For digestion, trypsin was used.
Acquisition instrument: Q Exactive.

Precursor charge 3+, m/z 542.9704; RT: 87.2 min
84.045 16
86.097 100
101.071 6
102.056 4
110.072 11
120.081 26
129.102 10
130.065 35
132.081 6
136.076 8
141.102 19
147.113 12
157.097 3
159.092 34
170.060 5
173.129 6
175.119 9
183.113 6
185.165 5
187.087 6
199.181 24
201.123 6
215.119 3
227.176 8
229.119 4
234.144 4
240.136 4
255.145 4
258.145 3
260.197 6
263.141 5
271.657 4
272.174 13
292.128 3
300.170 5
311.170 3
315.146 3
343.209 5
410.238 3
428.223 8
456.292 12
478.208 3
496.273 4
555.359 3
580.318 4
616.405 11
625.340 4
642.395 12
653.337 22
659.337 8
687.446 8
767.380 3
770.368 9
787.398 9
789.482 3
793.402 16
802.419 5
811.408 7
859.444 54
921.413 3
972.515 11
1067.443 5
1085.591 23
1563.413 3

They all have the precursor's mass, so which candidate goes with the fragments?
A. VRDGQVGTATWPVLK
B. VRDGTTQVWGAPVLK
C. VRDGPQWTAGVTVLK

VRDGPQWTAGVTVLK, choice C. Matched b and y ions per candidate: 4 for A, 3 for B and 7 for C.

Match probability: 99%
What each peak is: 147.113 [y(1) +K] | 260.197 [y(2) +L] | 616.405 [y(6)] | 687.446 [y(7) +A] | 428.223 [b(4)] | 263.141 [b(5) 2+ +P] | 653.337 [b(6) +Q] | 129.102 [y(1)-H2O] | 1085.591 [y(10)-NH3] | 120.081 [b(2)-NH3 2+] | 343.209 [a(3)] | 625.340 [a(6)] | 240.136 [internal GVT-H2O] | 258.145 [internal GVT] | 84.045 [Q-NH3 immonium] | 86.097 [L/I immonium] | 101.071 [Q immonium] | 159.092 [W immonium]
Probable second peptide in the scan: LLGC[Carbamidomethyl]SVLAPR (2+, m/z 543.31): 175.119 [y(1)] | 227.176 [b(2)] | 272.174 [y(2)] | 456.292 [y(4)] | 555.359 [y(5)] | 642.395 [y(6)] | 802.419 [y(7)] | 859.444 [y(8)]